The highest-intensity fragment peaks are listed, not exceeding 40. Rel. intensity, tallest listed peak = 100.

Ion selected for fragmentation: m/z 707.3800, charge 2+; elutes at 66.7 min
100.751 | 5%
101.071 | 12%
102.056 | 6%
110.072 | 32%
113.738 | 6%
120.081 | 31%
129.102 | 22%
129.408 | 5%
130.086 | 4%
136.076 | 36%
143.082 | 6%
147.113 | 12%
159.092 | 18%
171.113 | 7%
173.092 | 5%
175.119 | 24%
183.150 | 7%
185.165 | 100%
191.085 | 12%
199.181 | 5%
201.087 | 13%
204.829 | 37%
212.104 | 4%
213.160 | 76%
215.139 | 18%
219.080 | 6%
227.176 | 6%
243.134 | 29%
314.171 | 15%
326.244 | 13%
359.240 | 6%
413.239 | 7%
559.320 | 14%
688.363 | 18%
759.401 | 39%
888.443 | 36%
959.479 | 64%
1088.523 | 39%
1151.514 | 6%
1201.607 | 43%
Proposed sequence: VILEAEAEAEAIR
ID confidence: high
Close rivals: none found
Mods: none
Molecular formula: C61H104N16O22
Calculated mass: 1412.7511 Da
Matched intensity: 67%
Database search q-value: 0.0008
Order not fixed by the main ion series: V1-I2, A9-E10, A11-I12
Peaks accounted for: y1 at 175.119, y3 at 359.240, y5 at 559.320, y6 at 688.363, y7 at 759.401, y8 at 888.443, y9 at 959.479, y10 at 1088.523, y11 at 1201.607, b2 at 213.160, b3 at 326.244, a2 at 185.165, int(EA-CO) at 173.092, int(IL-CO) at 199.181, int(EA) at 201.087, int(LE-CO) at 215.139, int(IL) at 227.176, int(LE) at 243.134, int(LEA) at 314.171, immonium E at 102.056

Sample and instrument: For digestion, trypsin was used. The mass spectrometer was Q Exactive.